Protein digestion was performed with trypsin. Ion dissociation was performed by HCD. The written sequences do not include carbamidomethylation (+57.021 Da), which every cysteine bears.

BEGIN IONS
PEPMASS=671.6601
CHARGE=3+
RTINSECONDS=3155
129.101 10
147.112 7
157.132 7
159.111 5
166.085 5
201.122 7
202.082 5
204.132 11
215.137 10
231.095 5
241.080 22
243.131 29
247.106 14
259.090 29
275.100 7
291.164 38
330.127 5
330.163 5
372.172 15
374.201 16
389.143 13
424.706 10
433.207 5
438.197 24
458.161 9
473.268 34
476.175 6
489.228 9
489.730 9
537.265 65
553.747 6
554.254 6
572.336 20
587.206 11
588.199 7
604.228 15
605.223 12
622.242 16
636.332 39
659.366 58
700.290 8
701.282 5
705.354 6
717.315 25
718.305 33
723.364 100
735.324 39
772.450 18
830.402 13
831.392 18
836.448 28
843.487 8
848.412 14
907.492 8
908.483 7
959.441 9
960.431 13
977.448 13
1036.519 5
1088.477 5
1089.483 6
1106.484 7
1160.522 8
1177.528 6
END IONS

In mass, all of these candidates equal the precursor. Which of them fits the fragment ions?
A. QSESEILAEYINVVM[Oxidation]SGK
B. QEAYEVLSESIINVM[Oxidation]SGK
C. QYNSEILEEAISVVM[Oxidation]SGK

Choose C, QYNSEILEEAISVVM[Oxidation]SGK.

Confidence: 99%
Fragment assignments:
* 147.112 = y1+
* 204.132 = y2+
* 291.164 = y3+
* 438.197 = y4+
* 537.265 = y5+
* 636.332 = y6+
* 723.364 = y7+
* 836.448 = y8+
* 907.492 = y9+
* 1036.519 = y10+
* 622.242 = b5+
* 735.324 = b6+
* 848.412 = b7+
* 977.448 = b8+
* 1106.484 = b9+
* 1177.528 = b10+
* 129.101 = y1-H2O+
* 374.201 = y4-CH4SO+
* 473.268 = y5-CH4SO+
* 572.336 = y6-CH4SO+
* 659.366 = y7-CH4SO+
* 705.354 = y7-H2O+
* 772.450 = y8-CH4SO+
* 843.487 = y9-CH4SO+
* 275.100 = b2-NH3+
* 389.143 = b3-NH3+
* 476.175 = b4-NH3+
* 604.228 = b5-H2O+
* 717.315 = b6-H2O+
* 718.305 = b6-NH3+
* 830.402 = b7-H2O+
* 959.441 = b8-H2O+
* 1088.477 = b9-H2O+
* 201.122 = IS internal
* 202.082 = NS internal
* 215.137 = EI-CO internal
* 231.095 = EE-CO internal
* 241.080 = EE-H2O internal
* 243.131 = EI internal
* 259.090 = EE internal
* 330.127 = EEA internal
* 330.163 = SEI internal
* 372.172 = LEE internal
* 433.207 = SVVM[Oxidation] internal
* 1089.483 = b9-H2O+ M+1